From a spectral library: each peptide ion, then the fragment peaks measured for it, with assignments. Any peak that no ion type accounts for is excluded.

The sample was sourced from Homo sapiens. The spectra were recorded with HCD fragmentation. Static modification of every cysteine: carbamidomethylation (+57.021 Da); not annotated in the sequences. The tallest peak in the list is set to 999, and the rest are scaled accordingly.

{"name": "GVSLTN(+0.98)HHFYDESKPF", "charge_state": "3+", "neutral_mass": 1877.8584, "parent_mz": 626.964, "data": [[110.07,57,"imm H"],[120.08,34,"imm F"],[129.10,999,"a2"],[136.08,46,"imm Y"],[157.10,258,"b2"],[173.13,195,"int. SL-28"],[201.12,62,"int. SL"],[215.14,26,"int. LT"],[216.14,68,"a3"],[226.12,62,"b3-18"],[244.13,86,"b3"],[253.09,24,"int. N(+0.98)H"],[263.14,659,"y2"],[275.13,20,"int. HH"],[354.14,21,"int. TN(+0.98)H"],[607.31,35,"y5"],[653.80,36,"y10^2+"],[692.32,19,"b12-18^2+"],[711.31,26,"y11^2+"],[722.33,22,"y6"],[752.83,27,"y12-18^2+"],[761.84,63,"y12^2+"],[818.38,11,"y13^2+"],[852.89,22,"y14-18^2+"],[853.39,28,"y14-17^2+"],[861.90,46,"y14^2+"],[885.40,23,"y7"],[1032.46,27,"y8"],[1169.52,31,"y9"]]}
Conf.: 0.99

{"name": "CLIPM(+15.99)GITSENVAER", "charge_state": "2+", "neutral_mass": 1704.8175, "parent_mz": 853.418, "data": [[175.12,246,"y1"],[369.20,79,"b3-18"],[375.20,157,"y3"],[474.27,71,"y4"],[588.31,211,"y5"],[717.35,157,"y6"],[804.39,374,"y7"],[905.43,999,"y8"],[1018.52,146,"y9"],[1075.54,663,"y10"],[1076.54,679,"y10 13C"]]}
Conf.: 0.95

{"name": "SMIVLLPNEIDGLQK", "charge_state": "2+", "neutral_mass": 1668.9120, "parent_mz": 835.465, "data": [[129.10,22,"y1-18"],[185.17,35,"int. IV-28"],[191.09,58,"a2"],[212.10,16,"int. PN"],[213.16,72,"int. IV"],[219.08,217,"b2"],[326.24,59,"int. IVL"],[332.16,337,"b3"],[341.15,40,"int. PNE"],[344.20,17,"int. MIV"],[403.24,41,"a4"],[413.22,97,"b4-18"],[431.23,275,"b4"],[445.28,109,"y4"],[454.23,30,"int. LPNE"],[507.27,49,"y9^2+"],[516.32,56,"a5"],[526.30,89,"b5-18"],[544.32,202,"b5"],[560.30,65,"y5"],[563.81,20,"y10^2+"],[569.26,41,"int. PNEID"],[626.28,19,"int. PNEIDG"],[629.41,16,"a6"],[639.39,33,"b6-18"],[657.40,35,"b6"],[673.39,29,"y6"],[802.42,17,"y7"],[916.47,31,"y8"],[995.52,28,"y9-18"],[996.51,38,"y9-17"],[1013.53,999,"y9"],[1108.60,17,"y10-18"],[1126.61,269,"y10"],[1239.70,184,"y11"],[1338.76,75,"y12"]]}
Conf.: 0.99

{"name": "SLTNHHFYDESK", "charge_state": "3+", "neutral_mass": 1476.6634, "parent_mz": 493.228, "data": [[147.11,281,"y1"],[173.13,999,"a2"],[183.11,83,"b2-18"],[201.12,254,"b2"],[216.10,47,"int. TN"],[217.08,45,"int. ES"],[234.14,264,"y2"],[345.18,99,"y3-18"],[353.16,105,"int. TNH"],[363.18,43,"y3"],[463.21,90,"y7^2+"],[478.22,92,"y4"],[531.74,144,"y8^2+"],[588.76,84,"y9^2+"],[589.26,88,"y9^2+ 13C"],[630.77,188,"y10-17^2+"],[639.28,592,"y10^2+"],[641.27,94,"y5"],[695.82,78,"y11^2+"],[788.35,111,"y6"],[925.41,243,"y7"]]}
Conf.: 0.99